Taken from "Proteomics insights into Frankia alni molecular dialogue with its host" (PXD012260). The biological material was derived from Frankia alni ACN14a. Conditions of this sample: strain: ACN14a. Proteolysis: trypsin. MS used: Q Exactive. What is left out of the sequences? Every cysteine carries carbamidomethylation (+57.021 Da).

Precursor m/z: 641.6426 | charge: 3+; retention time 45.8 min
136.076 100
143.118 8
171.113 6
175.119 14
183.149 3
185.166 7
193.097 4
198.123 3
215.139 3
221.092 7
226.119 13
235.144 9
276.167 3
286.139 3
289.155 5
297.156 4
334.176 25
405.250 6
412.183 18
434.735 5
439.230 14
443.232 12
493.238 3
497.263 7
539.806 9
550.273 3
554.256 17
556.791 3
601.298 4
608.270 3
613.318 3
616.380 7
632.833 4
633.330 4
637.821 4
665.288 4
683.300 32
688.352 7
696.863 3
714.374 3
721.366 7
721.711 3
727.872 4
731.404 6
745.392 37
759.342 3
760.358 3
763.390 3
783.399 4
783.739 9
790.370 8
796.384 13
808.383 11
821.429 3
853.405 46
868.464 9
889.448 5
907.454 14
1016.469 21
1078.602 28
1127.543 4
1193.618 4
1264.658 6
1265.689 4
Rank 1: SGYGKDLSVYGLEDYTR - 99%
Formula: C85H127N21O30
Precursor error: +0.1 ppm
Share of listed intensity explained: 50%
Species: Frankia alni
Precursor neutral mass: 1921.906 Da
Labelled peaks: 136.076 [immonium Y], 853.405 [y7], 683.300 [y5], 1016.469 [y8], 554.256 [y4], 439.230 [y3], 175.119 [y1], 907.454 [b9], 796.384 [y6], 808.383 [b8], 790.370 [b8-H2O], 221.092 [int. GY], 889.448 [b9-H2O], 1127.543 [b11], 665.288 [y5-H2O], 193.097 [int. GY-CO], 608.270 [b6], 276.167 [y2], 493.238 [b5]
Probably co-isolated: IGYVPQADPLHDQLTVR, charge 3, m/z 641.34; its peaks: 171.113 [b2], 334.176 [b3], 616.380 [y5], 731.404 [y6], 868.464 [y7], 1078.602 [y9], 1264.658 [y11]